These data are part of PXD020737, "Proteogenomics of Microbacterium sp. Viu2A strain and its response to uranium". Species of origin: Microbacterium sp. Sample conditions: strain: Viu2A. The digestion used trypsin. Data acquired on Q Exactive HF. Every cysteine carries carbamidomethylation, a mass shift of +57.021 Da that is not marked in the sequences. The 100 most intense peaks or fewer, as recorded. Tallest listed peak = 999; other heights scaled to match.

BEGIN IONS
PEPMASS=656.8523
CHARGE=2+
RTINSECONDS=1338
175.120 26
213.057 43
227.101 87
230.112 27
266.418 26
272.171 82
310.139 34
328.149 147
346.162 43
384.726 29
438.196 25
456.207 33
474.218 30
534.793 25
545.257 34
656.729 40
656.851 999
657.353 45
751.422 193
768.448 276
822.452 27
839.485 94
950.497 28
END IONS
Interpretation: (+42.01)-TTTQAPAATRPR
Match probability: 99%
Modifications: acetylation on the N-terminus
Precursor error: +0.4 ppm
Backbone bonds with an ion: 6 of 11
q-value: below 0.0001
Observed mass: 1311.690 Da
Order not shown by the fragments: T1-T2, P6-R10
Fragment ions:
parent^2	656.851
y7	768.448
y7-NH3	751.422
b3-H2O	328.149
y8	839.485
b2-H2O	227.101
y2	272.171
parent^2 iso1	657.353
b3	346.162
b5	545.257
b4-H2O	456.207
b4	474.218
y7^2	384.726
int. TQ	230.112
y8-NH3	822.452
y1	175.120
y10^2	534.793